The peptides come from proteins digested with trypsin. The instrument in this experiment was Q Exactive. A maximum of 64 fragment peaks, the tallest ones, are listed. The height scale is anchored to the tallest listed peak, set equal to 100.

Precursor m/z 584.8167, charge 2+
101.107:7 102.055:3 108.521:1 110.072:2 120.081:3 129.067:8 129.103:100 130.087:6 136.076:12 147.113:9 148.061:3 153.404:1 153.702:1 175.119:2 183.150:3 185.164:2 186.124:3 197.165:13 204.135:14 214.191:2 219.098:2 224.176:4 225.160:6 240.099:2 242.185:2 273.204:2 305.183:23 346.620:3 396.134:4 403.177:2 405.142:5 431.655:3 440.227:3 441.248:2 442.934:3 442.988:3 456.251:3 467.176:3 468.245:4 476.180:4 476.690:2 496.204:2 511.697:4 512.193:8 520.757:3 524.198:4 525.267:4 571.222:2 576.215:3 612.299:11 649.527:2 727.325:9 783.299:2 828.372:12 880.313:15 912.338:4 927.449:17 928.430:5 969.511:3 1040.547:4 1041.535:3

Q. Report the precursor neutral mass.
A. The neutral mass is 1167.619 Da, from (m/z − 1.00728) × 2.

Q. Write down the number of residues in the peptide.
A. A total of 11 residues.

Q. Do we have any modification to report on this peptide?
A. No, there is none to report.

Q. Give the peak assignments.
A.
y1 +K: 147.113
y2 +G: 204.135
y3 +T: 305.183
y4 +Y: 468.245
y5 +G: 525.267
y6 +S: 612.299
y7 +D: 727.325
y8 +T: 828.372
y9 +V: 927.449
b2 +KL: 242.185
y1-H2O: 129.103
y1-NH3: 130.087
y2-H2O: 186.124
b2-H2O: 224.176
b2-NH3: 225.160
a1: 101.107
a2: 214.191
immonium Y: 136.076

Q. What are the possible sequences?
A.
1. KLVTDSGYTGK | 0.99

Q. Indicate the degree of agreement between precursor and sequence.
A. Taking 584.8141 as the calculated m/z, the error equals +4.5 ppm.